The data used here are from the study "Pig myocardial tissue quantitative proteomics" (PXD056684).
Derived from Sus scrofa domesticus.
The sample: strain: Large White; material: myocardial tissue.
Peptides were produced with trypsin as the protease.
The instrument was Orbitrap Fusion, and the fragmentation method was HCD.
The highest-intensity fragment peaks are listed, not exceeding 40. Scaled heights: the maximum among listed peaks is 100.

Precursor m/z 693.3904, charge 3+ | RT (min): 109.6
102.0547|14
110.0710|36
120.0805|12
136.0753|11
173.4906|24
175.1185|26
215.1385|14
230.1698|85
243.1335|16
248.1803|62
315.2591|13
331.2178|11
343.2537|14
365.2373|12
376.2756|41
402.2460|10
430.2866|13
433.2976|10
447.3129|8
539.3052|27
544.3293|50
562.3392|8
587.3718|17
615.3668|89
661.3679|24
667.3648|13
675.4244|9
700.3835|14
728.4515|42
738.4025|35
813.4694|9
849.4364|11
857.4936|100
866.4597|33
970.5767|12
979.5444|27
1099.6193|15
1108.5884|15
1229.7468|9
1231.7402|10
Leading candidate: [TMT6plex]-TVNALEIELQAQHNLR
Probability: 0.99
PTMs: a TMT 6/10/11-plex tag on the N-terminus; Error: +0.5 ppm; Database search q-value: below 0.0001; Neutral mass: 2077.149 Da; Residues the ladder does not order: N14-L15
Fragment matches:
175.1185  y1
402.2460  y3
539.3052  y4
667.3648  y5
738.4025  y6
866.4597  y7
979.5444  y8
1108.5884  y9
331.2178  b1
430.2866  b2
544.3293  b3
615.3668  b4
728.4515  b5
857.4936  b6
970.5767  b7
1099.6193  b8
849.4364  y7-NH3
587.3718  a4
215.1385  internal-LE-CO
243.1335  internal-LE
102.0547  immonium E
110.0710  immonium H
230.1698  intact tag